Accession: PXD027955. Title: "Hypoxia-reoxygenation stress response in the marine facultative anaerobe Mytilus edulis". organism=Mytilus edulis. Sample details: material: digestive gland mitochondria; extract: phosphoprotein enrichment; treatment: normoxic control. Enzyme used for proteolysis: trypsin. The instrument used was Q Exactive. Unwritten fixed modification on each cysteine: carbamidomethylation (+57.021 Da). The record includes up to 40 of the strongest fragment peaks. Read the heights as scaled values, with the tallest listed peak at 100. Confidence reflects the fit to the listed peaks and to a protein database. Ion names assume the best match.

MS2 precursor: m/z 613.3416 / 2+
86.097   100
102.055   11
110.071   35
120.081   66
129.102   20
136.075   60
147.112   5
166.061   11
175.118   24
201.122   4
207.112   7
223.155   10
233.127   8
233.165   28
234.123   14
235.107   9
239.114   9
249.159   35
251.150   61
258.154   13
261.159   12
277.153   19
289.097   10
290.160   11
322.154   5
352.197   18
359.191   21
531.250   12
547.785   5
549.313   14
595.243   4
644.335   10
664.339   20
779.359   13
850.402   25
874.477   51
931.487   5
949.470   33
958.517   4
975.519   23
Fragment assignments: y1 (175.118), y4 (549.313), y5 (664.339), y7 (874.477), y8 (975.519), b2 (251.150), b3 (352.197), y9-H2O 2+ (547.785), a2 (223.155), int FL-CO (233.165), int HT (239.114), int FL (261.159), imm L/I (86.097), imm H (110.071), imm F (120.081)
Top hit: LHTPLDFLNR (very likely)
Precursor error: +5.8 ppm
Matched intensity: 56%
Bonds covered: 5 of 9
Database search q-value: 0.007
Protein: Potassium channel subfamily K member 9,Potassium channel subfamily K member 10,Potassium channel subfamily K member 16 (MEDL_19329, A0A8S3RDV3)
Organism: Mytilus edulis
Measured neutral mass: 1224.669 Da